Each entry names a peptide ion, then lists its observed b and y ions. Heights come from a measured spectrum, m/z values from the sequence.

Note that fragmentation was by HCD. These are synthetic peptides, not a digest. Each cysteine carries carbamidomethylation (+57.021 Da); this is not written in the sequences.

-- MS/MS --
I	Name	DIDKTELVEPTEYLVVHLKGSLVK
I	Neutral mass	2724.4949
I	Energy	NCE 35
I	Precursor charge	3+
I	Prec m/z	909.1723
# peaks
881.557;100 y8
147.113;78 y1
980.625;71 y9
744.498;65 y7
631.414;64 y6
229.118;59 b2
503.319;53 y5
841.996;52 y15 2+
1079.693;49 y10
573.288;47 b5
815.415;47 b7
1043.526;47 b9
914.483;42 b8
246.181;37 y2
702.330;36 b6
441.282;26 y8 2+
1192.778;23 y11
490.816;20 y9 2+
472.240;17 b4
1355.841;15 y12
344.145;12 b3
742.945;10 y13 2+
678.424;9 y12 2+
906.517;9 y16 2+
1127.638;8 y20 2+
1370.669;8 b12
359.265;7 y3
540.350;7 y10 2+
596.892;6 y11 2+

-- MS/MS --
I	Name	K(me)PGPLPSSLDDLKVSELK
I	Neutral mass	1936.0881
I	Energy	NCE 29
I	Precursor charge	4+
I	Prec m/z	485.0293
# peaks
507.329;100 b5
297.192;65 b3
240.171;63 b2
715.891;63 y13 2+
667.364;58 y12 2+
477.596;37 y13 3+
260.197;28 y2
575.340;28 y5
623.848;28 y11 2+
476.271;26 y4
394.245;25 b4
408.763;24 y7 2+
580.332;16 y10 2+
197.626;15 b4 2+
147.113;11 y1
703.435;11 y6
1046.573;11 y9
523.790;10 y9 2+
816.519;6 y7
352.221;5 y6 2+
772.432;4 y14 2+
778.446;4 b8
931.546;4 y8
254.168;2 b5 2+

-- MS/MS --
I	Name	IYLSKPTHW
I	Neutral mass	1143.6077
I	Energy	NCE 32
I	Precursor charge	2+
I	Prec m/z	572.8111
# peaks
868.468;100 y7
540.257;93 y4
277.155;89 b2
755.383;78 y6
516.269;48 y8 2+
342.156;36 y2
434.737;29 y7 2+
1031.531;28 y8
668.352;22 y5
205.097;14 y1
940.525;8 b8
390.239;7 b3
378.195;6 y6 2+
443.204;5 y3
334.679;3 y5 2+
470.766;3 b8 2+
477.271;3 b4
803.466;3 b7
702.419;1 b6

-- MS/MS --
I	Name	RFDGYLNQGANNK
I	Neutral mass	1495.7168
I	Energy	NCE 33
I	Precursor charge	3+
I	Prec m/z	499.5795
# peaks
639.289;100 b5
304.177;55 b2
476.225;43 b4
597.281;37 y11 2+
503.257;34 y5
752.373;26 b6
511.257;19 y9 2+
419.204;15 b3
745.359;12 y7
866.416;11 b7
147.113;10 y1
375.199;10 y3
261.156;9 y2
429.725;9 y8 2+
446.236;9 y4
631.316;8 y6
539.767;4 y10 2+
497.741;2 b8 2+